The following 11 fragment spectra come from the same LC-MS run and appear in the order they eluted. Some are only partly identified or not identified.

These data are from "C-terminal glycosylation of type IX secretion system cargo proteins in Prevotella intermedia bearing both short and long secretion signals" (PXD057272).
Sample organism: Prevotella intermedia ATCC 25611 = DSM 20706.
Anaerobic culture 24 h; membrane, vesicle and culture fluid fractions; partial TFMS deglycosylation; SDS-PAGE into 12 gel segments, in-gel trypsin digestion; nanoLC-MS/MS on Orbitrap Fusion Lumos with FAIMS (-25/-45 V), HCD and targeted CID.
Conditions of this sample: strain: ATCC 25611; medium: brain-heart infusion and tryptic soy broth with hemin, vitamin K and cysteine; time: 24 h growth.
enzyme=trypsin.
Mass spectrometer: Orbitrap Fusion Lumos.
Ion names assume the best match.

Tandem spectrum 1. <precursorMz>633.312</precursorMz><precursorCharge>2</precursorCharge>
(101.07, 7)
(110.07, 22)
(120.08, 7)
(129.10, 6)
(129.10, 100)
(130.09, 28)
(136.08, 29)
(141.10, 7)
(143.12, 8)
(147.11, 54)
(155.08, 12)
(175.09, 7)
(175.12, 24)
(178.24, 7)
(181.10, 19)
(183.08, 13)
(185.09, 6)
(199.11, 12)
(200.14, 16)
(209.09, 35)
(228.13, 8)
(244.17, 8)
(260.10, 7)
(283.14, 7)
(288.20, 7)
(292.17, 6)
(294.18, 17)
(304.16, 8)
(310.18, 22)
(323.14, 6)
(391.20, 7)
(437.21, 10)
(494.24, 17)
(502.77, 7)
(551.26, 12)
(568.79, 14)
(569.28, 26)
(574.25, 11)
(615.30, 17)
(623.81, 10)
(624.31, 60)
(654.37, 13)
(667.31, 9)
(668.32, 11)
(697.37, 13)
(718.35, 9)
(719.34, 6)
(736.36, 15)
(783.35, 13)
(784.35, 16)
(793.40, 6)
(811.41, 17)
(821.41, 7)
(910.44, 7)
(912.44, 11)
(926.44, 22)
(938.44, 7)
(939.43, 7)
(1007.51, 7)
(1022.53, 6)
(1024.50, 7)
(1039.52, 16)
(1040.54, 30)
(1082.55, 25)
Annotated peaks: {"y1 +K": 147.11, "y2 +Y": 310.18, "y4 +GW[Oxidation]": 569.28, "y5 +K": 697.37, "y6 +N": 811.41, "y7 +D": 926.44, "y8 +L": 1039.52, "y9 2+ +P": 568.79, "y1-H2O": 129.10, "y1-NH3": 130.09, "y2-H2O": 292.17, "y3-H2O": 494.24, "y4-H2O": 551.26, "b2-H2O": 209.09, "b4-H2O": 437.21, "b7-H2O": 736.36, "b8-H2O": 938.44, "a2": 199.11, "precursor-H2O 2+": 624.31, "int. GW[Oxidation]": 260.10, "imm. Y": 136.08}
Possible sequences:
1) EPLDNKGW[Oxidation]YK (likely, 75%)
Observed mass: 1264.609 Da

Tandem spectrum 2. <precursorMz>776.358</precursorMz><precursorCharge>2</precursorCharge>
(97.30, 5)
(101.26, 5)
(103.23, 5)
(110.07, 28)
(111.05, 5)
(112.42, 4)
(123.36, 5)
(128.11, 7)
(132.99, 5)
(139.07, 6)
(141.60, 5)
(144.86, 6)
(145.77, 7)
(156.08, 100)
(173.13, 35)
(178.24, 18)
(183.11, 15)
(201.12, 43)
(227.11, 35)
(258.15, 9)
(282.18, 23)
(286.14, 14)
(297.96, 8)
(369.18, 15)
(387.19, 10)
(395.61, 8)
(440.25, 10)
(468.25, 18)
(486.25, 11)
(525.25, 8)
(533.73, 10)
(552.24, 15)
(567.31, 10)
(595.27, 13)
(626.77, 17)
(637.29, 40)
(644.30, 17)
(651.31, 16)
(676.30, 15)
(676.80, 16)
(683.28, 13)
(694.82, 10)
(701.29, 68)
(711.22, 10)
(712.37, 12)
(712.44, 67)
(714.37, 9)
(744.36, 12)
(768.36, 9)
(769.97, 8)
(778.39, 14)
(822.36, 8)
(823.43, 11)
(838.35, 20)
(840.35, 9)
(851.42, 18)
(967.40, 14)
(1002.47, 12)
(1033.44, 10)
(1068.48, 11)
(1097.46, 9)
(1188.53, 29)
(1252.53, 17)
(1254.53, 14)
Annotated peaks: {"y1 +H": 156.08, "y2 +A": 227.11, "y6": 701.29, "y7 +H": 838.35, "y8 +E": 967.40, "y9 2+ +V": 533.73, "y11 +GE": 1252.53, "y11 2+": 626.77, "y12 2+ +V": 676.30, "b2 +VT": 201.12, "b5 +VGE": 486.25, "b7 +VE": 714.37, "b8 +H": 851.42, "y6-CH4SO": 637.29, "y6-H2O": 683.28, "y9-CH4SO": 1002.47, "y11-CH4SO": 1188.53, "y12-CH4SO 2+": 644.30, "b2-H2O": 183.11, "b3-H2O": 282.18, "b5-H2O": 468.25, "b6-H2O": 567.31, "a2": 173.13, "a8": 823.43, "precursor-CH4SO 2+": 744.36, "int. TVG": 258.15, "int. VGE": 286.14, "int. TVGE": 387.19, "imm. H": 110.07, "y12 2+ 13C": 676.80}
Possible sequences:
1) VTVGEVEHPM[Oxidation]TEAH (very likely, 95%)
Explained intensity: 65%
Observed mass: 1550.701 Da
Peptide ends: one end was not made by the enzyme

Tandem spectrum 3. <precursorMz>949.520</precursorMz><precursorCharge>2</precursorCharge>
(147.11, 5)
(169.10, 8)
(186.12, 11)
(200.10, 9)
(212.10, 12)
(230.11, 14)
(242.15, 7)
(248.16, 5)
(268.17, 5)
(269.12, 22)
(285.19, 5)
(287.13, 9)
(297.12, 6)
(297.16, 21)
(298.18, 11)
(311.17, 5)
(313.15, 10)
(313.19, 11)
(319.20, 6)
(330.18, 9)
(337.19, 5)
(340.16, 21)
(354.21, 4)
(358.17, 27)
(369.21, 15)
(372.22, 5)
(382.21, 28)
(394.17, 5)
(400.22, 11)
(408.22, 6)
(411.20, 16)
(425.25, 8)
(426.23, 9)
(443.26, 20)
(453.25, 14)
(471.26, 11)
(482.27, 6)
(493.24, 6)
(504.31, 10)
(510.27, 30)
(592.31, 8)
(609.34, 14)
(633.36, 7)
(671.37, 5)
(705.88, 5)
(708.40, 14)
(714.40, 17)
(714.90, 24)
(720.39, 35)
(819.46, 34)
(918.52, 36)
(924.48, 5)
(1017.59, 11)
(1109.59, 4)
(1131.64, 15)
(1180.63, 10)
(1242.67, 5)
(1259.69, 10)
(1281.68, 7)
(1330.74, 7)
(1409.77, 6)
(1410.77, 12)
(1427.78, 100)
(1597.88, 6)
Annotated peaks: {"y1 +K": 147.11, "y2 +T": 248.16, "y3 +A": 319.20, "y4 +K[Carbamidomethyl]": 504.31, "y5 +E": 633.36, "y6 +S": 720.39, "y7 +V": 819.46, "y8 +V": 918.52, "y9 +V": 1017.59, "y10 +N": 1131.64, "y11 +Q": 1259.69, "y12 +A": 1330.74, "y13 +P": 1427.78, "y13 2+": 714.40, "y15 +GL": 1597.88, "b3 +ASA": 230.11, "b5 +AG": 358.17, "b6 +L": 471.26, "y11-NH3": 1242.67, "y13-H2O": 1409.77, "y13-NH3": 1410.77, "y13-NH3 2+": 705.88, "b3-H2O": 212.10, "b5-H2O": 340.16, "b6-H2O": 453.25, "a5": 330.18, "a6": 443.26, "int. PA": 169.10, "int. AQ": 200.10, "int. AGL": 242.15, "int. GLP": 268.17, "int. SAAG": 287.13, "int. PAQ": 297.16, "int. NVV": 313.19, "int. PAQN": 411.20, "int. PAQNV": 510.27, "int. PAQNVV": 609.34, "y13 2+ 13C": 714.90}
Possible sequences:
1) ASAAGLPAQNVVVSEK[Carbamidomethyl]ATK (very likely, 90%)
Explained intensity: 73%
Observed mass: 1897.025 Da

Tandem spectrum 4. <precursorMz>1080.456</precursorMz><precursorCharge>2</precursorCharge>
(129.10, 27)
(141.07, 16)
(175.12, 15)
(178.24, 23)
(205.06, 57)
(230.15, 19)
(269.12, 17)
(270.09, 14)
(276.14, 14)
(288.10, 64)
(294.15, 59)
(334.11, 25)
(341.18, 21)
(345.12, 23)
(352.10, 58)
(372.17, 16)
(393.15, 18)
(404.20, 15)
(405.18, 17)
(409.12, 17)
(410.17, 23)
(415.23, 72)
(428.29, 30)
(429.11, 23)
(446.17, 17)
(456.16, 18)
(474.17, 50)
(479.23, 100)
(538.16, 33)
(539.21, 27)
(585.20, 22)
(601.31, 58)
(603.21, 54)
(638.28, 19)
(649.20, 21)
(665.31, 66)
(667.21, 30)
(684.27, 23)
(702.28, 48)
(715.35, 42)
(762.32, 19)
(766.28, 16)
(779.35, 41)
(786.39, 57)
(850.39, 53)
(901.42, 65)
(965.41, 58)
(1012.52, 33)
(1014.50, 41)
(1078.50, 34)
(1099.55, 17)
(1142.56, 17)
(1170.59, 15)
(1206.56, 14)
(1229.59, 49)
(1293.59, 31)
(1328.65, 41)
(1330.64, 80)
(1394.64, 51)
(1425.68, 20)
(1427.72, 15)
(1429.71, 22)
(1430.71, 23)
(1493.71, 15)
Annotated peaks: {"y2 +M[Oxidation]K": 294.15, "y4 +GQ": 479.23, "y5 +W": 665.31, "y6 +N": 779.35, "y7 +A": 850.39, "y8 +D": 965.41, "y9 +I": 1078.50, "y10 +Q": 1206.56, "y11 +S": 1293.59, "y12 +T": 1394.64, "y13 +V": 1493.71, "b3 +M[Dioxidation]GM": 352.10, "b4 +G": 409.12, "b5 +E": 538.16, "b6 +E": 667.21, "b7 +V": 766.28, "y1-H2O": 129.10, "y2-CH4SO": 230.15, "y2-H2O": 276.14, "y3-H2O": 404.20, "y3-NH3": 405.18, "y4-CH4SO": 415.23, "y5-CH4SO": 601.31, "y6-CH4SO": 715.35, "y6-NH3": 762.32, "y7-CH4SO": 786.39, "y8-CH4SO": 901.42, "y9-CH4SO": 1014.50, "y10-CH4SO": 1142.56, "y11-CH4SO": 1229.59, "y12-CH4SO": 1330.64, "y13-CH4SO": 1429.71, "b6-H2O": 649.20, "int. ANW": 372.17, "y13-CH4SO 13C": 1430.71}
Possible sequences:
1) M[Dioxidation]GMGEEVTSQIDANWGQM[Oxidation]K (toss-up, 55%)
2) MGM[Dioxidation]GEEVTSQIDANWGQM[Oxidation]K (long shot, 30%)
The peaks do not settle the modification site.
Observed mass: 2158.897 Da

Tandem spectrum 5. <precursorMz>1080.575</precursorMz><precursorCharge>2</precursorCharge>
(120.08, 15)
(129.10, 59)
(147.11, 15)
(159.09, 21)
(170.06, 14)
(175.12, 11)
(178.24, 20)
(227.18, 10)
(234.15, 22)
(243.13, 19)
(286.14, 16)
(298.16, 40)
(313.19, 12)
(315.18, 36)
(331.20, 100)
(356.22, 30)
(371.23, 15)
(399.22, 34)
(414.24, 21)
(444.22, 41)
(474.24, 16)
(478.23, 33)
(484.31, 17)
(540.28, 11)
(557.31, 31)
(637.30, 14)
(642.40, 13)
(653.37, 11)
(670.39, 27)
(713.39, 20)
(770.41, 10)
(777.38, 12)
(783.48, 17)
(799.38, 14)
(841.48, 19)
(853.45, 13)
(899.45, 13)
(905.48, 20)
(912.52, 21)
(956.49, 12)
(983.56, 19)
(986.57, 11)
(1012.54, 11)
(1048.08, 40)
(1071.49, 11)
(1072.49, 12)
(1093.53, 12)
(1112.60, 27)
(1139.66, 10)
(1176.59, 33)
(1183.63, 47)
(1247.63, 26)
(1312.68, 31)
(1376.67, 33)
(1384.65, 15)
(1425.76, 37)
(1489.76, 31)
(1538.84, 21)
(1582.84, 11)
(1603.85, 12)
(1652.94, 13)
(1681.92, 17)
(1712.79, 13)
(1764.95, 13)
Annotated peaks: {"y1 +K": 147.11, "y2 +S": 234.15, "y3 +P": 331.20, "y4 +M[Oxidation]": 478.23, "y7 +AEV": 777.38, "y8 +K": 905.48, "y11 +GVD": 1176.59, "y12 +A": 1247.63, "y13 +E": 1376.67, "y14 +L": 1489.76, "b2 +WK": 315.18, "b3 +E": 444.22, "b4 +L": 557.31, "b5 +L": 670.39, "b6 +L": 783.48, "b7 +E": 912.52, "b8 +A": 983.56, "b10 +GV": 1139.66, "b14": 1582.84, "b15 +V": 1681.92, "y1-H2O": 129.10, "y3-H2O": 313.19, "y4-CH4SO": 414.24, "y7-CH4SO": 713.39, "y8-CH4SO": 841.48, "y11-CH4SO": 1112.60, "y12-CH4SO": 1183.63, "y13-CH4SO": 1312.68, "y14-CH4SO": 1425.76, "y15-CH4SO": 1538.84, "b2-NH3": 298.16, "b4-NH3": 540.28, "b5-NH3": 653.37, "b16-CH4SO": 1764.95, "a5": 642.40, "precursor-CH4SO 2+": 1048.08, "int. LL": 227.18, "int. EL": 243.13, "int. ELL": 356.22, "int. KEL": 371.23, "int. KELL": 484.31, "imm. W": 159.09}
Possible sequences:
1) WKELLLEAGVDKAEVM[Oxidation]PSK via the M+1 peak (near certain, 99%)
Explained intensity: 78%
Observed mass: 2159.135 Da (M+1 peak)

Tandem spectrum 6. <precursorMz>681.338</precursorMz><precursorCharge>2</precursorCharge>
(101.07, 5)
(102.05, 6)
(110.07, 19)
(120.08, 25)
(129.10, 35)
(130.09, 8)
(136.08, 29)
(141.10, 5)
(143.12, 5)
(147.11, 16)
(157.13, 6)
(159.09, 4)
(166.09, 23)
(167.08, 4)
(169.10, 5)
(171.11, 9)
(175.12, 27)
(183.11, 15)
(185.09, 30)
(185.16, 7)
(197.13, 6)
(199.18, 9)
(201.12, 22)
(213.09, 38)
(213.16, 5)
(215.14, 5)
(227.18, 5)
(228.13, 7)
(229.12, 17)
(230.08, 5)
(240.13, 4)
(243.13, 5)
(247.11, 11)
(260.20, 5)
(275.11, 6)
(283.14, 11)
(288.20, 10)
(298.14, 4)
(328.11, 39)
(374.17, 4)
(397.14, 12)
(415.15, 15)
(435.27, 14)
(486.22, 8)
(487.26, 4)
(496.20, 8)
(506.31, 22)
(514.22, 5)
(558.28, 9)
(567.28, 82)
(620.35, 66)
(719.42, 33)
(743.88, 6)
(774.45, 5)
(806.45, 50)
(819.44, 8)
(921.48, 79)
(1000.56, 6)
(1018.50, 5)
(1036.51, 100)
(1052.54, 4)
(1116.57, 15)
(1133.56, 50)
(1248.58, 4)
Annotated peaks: {"y1 +R": 175.12, "y2 +L": 288.20, "y3 +F": 435.27, "y4 +A": 506.31, "y5 +N": 620.35, "y6 +V": 719.42, "y7 +S": 806.45, "y8 +D": 921.48, "y9 +D": 1036.51, "y10 +P": 1133.56, "y10 2+": 567.28, "y11 +D": 1248.58, "b2 +LD": 229.12, "y9-H2O": 1018.50, "y10-H2O 2+": 558.28, "a2": 201.12, "int. DP-CO": 185.09, "int. DP": 213.09, "int. DPD": 328.11, "int. PDDS": 415.15, "int. PDDSV": 514.22, "imm. F": 120.08}
Possible sequences:
1) LDPDDSVNAFLR (near certain, 99%)
Explained intensity: 67%
Observed mass: 1360.661 Da
Peptide ends: one end was not made by the enzyme

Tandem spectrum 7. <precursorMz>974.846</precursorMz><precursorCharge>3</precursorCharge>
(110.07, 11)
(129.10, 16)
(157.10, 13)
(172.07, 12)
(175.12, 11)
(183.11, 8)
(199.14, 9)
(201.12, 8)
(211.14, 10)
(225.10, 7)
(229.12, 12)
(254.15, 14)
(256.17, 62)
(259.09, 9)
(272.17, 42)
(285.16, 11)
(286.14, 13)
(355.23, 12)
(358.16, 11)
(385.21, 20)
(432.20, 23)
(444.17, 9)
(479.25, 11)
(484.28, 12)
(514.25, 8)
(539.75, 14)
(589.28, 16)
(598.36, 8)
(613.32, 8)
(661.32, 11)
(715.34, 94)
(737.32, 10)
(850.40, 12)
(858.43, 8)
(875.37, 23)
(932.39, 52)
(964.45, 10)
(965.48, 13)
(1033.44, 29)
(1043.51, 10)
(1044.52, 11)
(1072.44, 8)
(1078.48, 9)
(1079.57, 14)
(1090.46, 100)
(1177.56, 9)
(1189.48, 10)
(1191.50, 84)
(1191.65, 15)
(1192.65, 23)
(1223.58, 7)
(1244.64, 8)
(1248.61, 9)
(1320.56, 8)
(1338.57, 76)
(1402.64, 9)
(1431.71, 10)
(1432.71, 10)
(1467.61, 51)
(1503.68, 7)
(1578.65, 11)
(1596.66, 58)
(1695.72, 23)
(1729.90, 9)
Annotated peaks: {"y5": 479.25, "y8 +EHL": 858.43, "y10 +NA": 1043.51, "y14": 1431.71, "b2 +LS": 201.12, "b8": 965.48, "b10 +IL": 1191.65, "y1-H2O": 129.10, "y12-H2O 2+": 613.32, "b2-H2O": 183.11, "b3-H2O": 254.15, "imm. H": 110.07, "y10 13C": 1044.52, "b10 13C": 1192.65, "y14 13C": 1432.71}
Possible sequences:
1) LSALWEQHILPTVSTSLNAEHLTSSGK via the M+3 peak (very likely, 90%)
Explained intensity: 14%
Observed mass: 2921.516 Da (M+3 peak)

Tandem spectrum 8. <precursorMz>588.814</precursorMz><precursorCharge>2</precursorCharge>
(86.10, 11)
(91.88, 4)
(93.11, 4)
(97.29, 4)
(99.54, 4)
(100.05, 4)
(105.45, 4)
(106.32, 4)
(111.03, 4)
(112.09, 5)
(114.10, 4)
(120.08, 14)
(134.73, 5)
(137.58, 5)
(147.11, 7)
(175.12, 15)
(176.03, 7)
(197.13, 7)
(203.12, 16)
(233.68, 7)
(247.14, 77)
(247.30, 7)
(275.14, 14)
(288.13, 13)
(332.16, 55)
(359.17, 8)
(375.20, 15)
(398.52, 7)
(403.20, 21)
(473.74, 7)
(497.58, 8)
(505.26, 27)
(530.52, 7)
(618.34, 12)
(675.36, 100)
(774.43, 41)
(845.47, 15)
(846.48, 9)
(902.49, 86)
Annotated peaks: {"y1 +R": 175.12, "y4 +GLC[Carbamidomethyl]": 505.26, "y5 +I": 618.34, "y6 +G": 675.36, "y7 +V": 774.43, "y8 +A": 845.47, "y9 +G": 902.49, "b2 +[Delta:H(2)C(2)]-TF": 275.14, "b3 +G": 332.16, "b4 +A": 403.20, "a2": 247.14, "a4": 375.20, "imm. L/I": 86.10, "imm. R-NH3": 112.09, "imm. F": 120.08}
Possible sequences:
1) [Delta:H(2)C(2)]-TFGAVGIGLC[Carbamidomethyl]R (very likely, 85%)
Explained intensity: 76%
Observed mass: 1175.613 Da

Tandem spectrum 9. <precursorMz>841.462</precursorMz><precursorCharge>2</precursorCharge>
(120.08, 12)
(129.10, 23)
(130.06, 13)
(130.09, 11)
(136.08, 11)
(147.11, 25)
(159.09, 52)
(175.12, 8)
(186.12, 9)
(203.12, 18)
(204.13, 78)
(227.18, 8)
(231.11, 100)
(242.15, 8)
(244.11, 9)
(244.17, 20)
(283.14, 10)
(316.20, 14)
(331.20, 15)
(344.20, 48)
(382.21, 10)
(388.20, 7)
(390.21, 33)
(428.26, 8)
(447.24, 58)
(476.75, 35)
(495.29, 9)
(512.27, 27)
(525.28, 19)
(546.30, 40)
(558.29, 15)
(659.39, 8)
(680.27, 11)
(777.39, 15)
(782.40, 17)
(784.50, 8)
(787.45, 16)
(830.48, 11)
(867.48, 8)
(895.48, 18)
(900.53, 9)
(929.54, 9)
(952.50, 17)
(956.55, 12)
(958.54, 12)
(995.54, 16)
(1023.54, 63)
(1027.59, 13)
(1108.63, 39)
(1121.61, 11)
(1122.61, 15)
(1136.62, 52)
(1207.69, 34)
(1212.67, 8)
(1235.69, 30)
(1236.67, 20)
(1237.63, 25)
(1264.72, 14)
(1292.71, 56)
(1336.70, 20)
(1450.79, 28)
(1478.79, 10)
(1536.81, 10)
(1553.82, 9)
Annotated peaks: {"y1 +K": 147.11, "y2 +G": 204.13, "y3 +W": 390.21, "y4 +G": 447.24, "y5 +V": 546.30, "y6 +I": 659.39, "y8 +GA": 787.45, "y9 +I": 900.53, "b4": 525.28, "b6 +WA": 782.40, "b7 +I": 895.48, "b8 +G": 952.50, "b8 2+": 476.75, "b9 +A": 1023.54, "b9 2+": 512.27, "b10 +I": 1136.62, "b11 +V": 1235.69, "b12 +G": 1292.71, "b13 +W": 1478.79, "y1-H2O": 129.10, "y1-NH3": 130.09, "y2-H2O": 186.12, "a7": 867.48, "a9": 995.54, "a10": 1108.63, "a11": 1207.69, "a12": 1264.72, "a13": 1450.79, "int. AIG": 242.15, "int. GW": 244.11, "imm. W": 159.09}
Possible sequences:
1) [Delta:H(2)C(2)]-INRDWAIGAIVGWGK (toss-up, 50%)
Observed mass: 1680.909 Da

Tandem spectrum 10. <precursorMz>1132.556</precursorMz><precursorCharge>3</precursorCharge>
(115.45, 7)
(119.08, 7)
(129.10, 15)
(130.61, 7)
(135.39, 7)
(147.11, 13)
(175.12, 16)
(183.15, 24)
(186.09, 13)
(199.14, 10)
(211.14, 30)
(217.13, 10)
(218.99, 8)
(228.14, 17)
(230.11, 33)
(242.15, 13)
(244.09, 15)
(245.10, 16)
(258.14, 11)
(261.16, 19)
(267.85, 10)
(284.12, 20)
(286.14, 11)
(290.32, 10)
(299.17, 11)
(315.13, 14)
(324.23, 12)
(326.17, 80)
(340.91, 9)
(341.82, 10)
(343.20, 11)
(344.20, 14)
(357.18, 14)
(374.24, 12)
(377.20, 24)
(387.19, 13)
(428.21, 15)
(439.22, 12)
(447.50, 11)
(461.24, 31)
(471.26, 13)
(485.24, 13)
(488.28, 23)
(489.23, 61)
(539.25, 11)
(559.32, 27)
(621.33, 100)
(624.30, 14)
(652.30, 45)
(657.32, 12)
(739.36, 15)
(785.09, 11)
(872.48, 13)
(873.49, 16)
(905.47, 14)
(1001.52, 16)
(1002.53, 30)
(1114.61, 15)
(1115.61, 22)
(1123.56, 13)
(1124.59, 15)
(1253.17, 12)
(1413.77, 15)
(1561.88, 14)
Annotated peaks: {"y1 +K": 147.11, "y2 +N": 261.16, "y3 +L": 374.24, "y4 +N": 488.28, "y5 +A": 559.32, "y8 +AEI": 872.48, "y9 +E": 1001.52, "y10 +L": 1114.61, "y13 +AN[Deamidated]L": 1413.77, "b2 +TQ": 230.11, "b3 +L": 343.20, "b4 +Q": 471.26, "b6 +DA": 657.32, "y1-H2O": 129.10, "b3-NH3": 326.17, "b7-NH3": 739.36, "int. DAV": 286.14, "int. IAN": 299.17, "int. QDA": 315.13, "int. LQD": 357.18, "int. LQDA": 428.21, "int. QLQD": 485.24, "y8 13C": 873.49, "y9 13C": 1002.53, "y10 13C": 1115.61}
Possible sequences:
1) TQLQDAVPM[Oxidation]TSGQEFNAFAN[Deamidated]LLEAEIANLNK via the M+1 peak (likely, 80%)
2) TQLQDAVPM[Oxidation]TSGQEFN[Deamidated]AFANLLEAEIANLNK via the M+1 peak (long shot, 5%)
Observed mass: 3394.646 Da (M+1 peak)

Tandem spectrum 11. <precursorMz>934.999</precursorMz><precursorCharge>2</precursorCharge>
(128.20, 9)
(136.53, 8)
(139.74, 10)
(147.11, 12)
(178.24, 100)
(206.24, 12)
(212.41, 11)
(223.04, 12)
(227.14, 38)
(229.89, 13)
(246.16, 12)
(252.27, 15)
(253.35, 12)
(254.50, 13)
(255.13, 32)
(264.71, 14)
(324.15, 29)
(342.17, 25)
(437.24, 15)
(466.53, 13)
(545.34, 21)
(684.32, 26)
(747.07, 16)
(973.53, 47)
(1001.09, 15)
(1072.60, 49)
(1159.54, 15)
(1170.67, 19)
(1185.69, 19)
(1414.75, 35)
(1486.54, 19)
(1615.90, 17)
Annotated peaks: {"y2 +AR": 246.16, "y5 +TVV": 545.34, "y9": 973.53, "y10 +V": 1072.60, "y11 +I": 1185.69, "y13 +ND": 1414.75, "b2 +[Delta:H(2)C(2)]-DL": 255.13, "b3 +S": 342.17, "b6 +LND": 684.32, "b3-H2O": 324.15, "b4-H2O": 437.24, "a2": 227.14}
Possible sequences:
1) [Delta:H(2)C(2)]-DLSLNDIVEDIATVVAR (likely, 80%)
Observed mass: 1867.983 Da